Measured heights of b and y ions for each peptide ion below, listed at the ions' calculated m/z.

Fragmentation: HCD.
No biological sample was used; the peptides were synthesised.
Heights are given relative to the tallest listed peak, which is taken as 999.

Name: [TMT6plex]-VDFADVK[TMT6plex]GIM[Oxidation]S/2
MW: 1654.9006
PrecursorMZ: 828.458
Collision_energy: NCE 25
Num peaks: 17
253.085 50 y2
329.239 290 b1
444.266 839 b2
591.334 130 b3
617.366 480 b7 2+
645.877 150 b8 2+
662.371 130 b4
702.419 889 b9 2+
775.936 699 b10 2+
777.398 999 b5
780.449 150 y5
876.466 150 b6
879.517 669 y6
994.544 110 y7
1065.581 130 y8
1212.650 320 y9
1327.677 160 y10

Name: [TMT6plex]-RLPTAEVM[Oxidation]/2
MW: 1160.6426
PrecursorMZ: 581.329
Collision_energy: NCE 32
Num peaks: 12
166.053 290 y1
265.122 120 y2
349.232 40 b4 2+
384.750 60 b5 2+
386.271 70 b1
449.271 999 b6 2+
498.806 539 b7 2+
663.302 30 y6
697.456 30 b4
768.493 60 b5
897.536 460 b6
996.604 110 b7

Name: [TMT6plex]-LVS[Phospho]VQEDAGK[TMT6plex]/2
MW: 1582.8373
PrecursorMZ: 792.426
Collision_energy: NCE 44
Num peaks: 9
343.254 999 b1
376.276 240 y1
433.297 240 y2
442.323 270 b2
504.334 380 y3
619.361 100 y4
748.404 50 y5
876.462 20 y6
975.531 20 y7

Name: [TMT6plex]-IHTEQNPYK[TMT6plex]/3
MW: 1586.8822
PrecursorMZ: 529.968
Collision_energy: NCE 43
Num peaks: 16
240.660 380 b2 2+
291.184 320 b3 2+
318.700 170 y3 2+
343.254 689 b1
355.705 210 b4 2+
376.276 999 y1
419.735 120 b5 2+
476.756 40 b6 2+
480.313 679 b2
539.339 739 y2
581.361 160 b3
636.392 829 y3
710.403 230 b4
750.435 70 y4
838.462 70 b5
952.505 40 b6

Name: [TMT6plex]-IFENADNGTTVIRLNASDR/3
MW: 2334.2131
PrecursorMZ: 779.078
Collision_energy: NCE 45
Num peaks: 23
175.119 999 y1
290.146 60 y2
343.254 509 b1
377.178 60 y3
448.215 90 y4
490.323 320 b2
522.301 20 y9 2+
562.258 110 y5
572.825 20 y10 2+
619.365 390 b3
651.860 30 y12 2+
675.342 210 y6
708.881 120 y13 2+
733.408 350 b4
766.395 20 y14 2+
804.445 100 b5
858.935 20 y16 2+
887.488 20 b14 2+
919.472 210 b6
1033.515 50 b7
1081.058 20 b18 2+
1090.537 50 b8
1292.632 30 b10

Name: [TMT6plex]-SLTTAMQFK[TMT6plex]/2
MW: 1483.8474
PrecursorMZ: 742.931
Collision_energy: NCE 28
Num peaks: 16
317.202 929 b1
376.276 999 y1
430.286 909 b2
523.344 779 y2
531.334 759 b3
632.382 549 b4
651.403 629 y3
703.419 819 b5
782.443 659 y4
834.459 380 b6
853.480 340 y5
954.528 410 y6
962.518 330 b7
1055.576 420 y7
1109.586 200 b8
1168.660 200 y8

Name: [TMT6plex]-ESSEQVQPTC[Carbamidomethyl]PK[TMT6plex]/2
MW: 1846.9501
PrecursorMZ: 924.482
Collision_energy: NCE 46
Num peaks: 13
359.213 509 b1
376.276 320 y1
446.245 300 b2
473.328 979 y2
533.277 330 b3
633.359 170 y3
662.319 829 b4
734.407 80 y4
745.380 20 y11 2+
790.378 999 b5
831.460 190 y5
889.446 210 b6
1017.505 120 b7

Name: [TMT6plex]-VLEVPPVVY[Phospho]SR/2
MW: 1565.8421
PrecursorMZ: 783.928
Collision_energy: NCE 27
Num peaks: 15
175.119 100 y1
329.239 330 b1
442.323 190 b2
505.181 40 y3
571.365 340 b3
604.249 40 y4
670.434 999 b4
767.486 30 b5
800.370 60 y6
897.423 999 y7
963.608 80 b7
996.491 190 y8
1062.676 30 b8
1125.534 50 y9
1238.618 210 y10

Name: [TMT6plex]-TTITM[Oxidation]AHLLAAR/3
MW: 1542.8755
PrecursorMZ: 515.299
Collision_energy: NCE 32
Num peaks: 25
175.119 240 y1
246.156 40 y2
317.193 200 y3
331.218 30 b1
340.714 450 y6 2+
376.232 80 y7 2+
430.277 869 y4
432.266 180 b2
449.750 30 y8 2+
500.274 90 y9 2+
501.268 410 b7 2+
543.361 999 y5
545.350 260 b3
557.810 140 b8 2+
607.340 30 y11 2+
614.352 70 b9 2+
646.397 230 b4
649.871 90 b10 2+
680.420 390 y6
685.389 50 b11 2+
751.457 220 y7
793.433 150 b5
864.470 280 b6
898.493 40 y8
999.540 30 y9

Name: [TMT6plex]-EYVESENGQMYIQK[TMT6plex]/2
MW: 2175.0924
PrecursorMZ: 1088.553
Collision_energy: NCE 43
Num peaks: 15
359.213 999 b1
376.276 360 y1
504.334 290 y2
522.276 709 b2
617.418 140 y3
621.345 330 b3
750.387 340 b4
780.482 80 y4
837.419 130 b5
911.522 40 y5
966.462 90 b6
1080.505 50 b7
1137.526 70 b8
1265.585 70 b9
1396.625 20 b10

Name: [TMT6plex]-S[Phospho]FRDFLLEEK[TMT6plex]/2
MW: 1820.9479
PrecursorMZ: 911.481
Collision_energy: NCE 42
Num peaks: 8
376.276 999 y1
505.318 609 y2
634.361 470 y3
713.401 120 y9 2+
747.445 500 y4
860.529 220 y5
1007.597 350 y6
1122.624 110 y7

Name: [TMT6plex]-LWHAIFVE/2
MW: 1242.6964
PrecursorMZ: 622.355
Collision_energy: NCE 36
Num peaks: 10
148.060 30 y1
247.129 30 y2
343.254 50 b1
369.218 999 b4 2+
425.760 290 b5 2+
499.295 60 b6 2+
529.334 60 b2
666.393 110 b3
737.430 140 b4
850.514 50 b5

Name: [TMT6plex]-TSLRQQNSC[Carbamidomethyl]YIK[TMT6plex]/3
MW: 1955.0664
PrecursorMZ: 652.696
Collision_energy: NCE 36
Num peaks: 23
331.218 90 b1
344.221 130 b4 2+
376.276 929 y1
408.250 70 b5 2+
418.250 100 b2
472.280 50 b6 2+
489.360 430 y2
529.301 110 b7 2+
531.334 220 b3
572.817 100 b8 2+
652.833 999 b9 2+
687.435 60 b4
734.364 250 b10 2+
769.919 60 y10 2+
790.906 170 b11 2+
812.454 240 y4
813.435 220 y11 2+
899.486 759 y5
1013.529 140 y6
1057.595 50 b7
1269.646 70 y8
1467.721 70 b10
1580.805 60 b11